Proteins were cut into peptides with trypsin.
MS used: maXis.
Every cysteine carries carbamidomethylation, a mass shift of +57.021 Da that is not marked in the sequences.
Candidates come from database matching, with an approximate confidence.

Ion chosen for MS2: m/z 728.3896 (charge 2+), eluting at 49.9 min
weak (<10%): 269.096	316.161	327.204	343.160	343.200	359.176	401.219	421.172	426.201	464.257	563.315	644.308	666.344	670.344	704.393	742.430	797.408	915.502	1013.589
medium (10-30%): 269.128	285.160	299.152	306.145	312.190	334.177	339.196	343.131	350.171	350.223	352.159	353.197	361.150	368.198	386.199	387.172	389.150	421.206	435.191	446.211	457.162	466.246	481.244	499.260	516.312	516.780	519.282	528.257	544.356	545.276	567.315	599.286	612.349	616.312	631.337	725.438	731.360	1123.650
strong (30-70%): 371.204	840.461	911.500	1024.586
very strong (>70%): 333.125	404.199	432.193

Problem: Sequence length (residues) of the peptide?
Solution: It has 13 residues.

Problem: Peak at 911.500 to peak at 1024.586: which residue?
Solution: The gap comes to 113.086. The residue that fits is leucine or isoleucine (L/I), residue mass 113.084.

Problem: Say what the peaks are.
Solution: 371.204 is y3 +HSK, 499.260 is y4 +Q, 612.349 is y5 +L, 725.438 is y6 +I, 840.461 is y7 +D, 911.500 is y8 +A, 1024.586 is y9 +L, 1123.650 is y10 +V, 333.125 is b3 +AM[Oxidation]N, 432.193 is b4 +V, 545.276 is b5 +L, 616.312 is b6 +A, 353.197 is y3-H2O, 269.128 is b3-CH4SO, 528.257 is b5-NH3, 599.286 is b6-NH3, 404.199 is a4, 327.204 is internal NVL, 466.246 is internal LQHS

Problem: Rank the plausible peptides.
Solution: AM[Oxidation]NVLADILQHSK
Posterior probability: 99%
Close rivals: none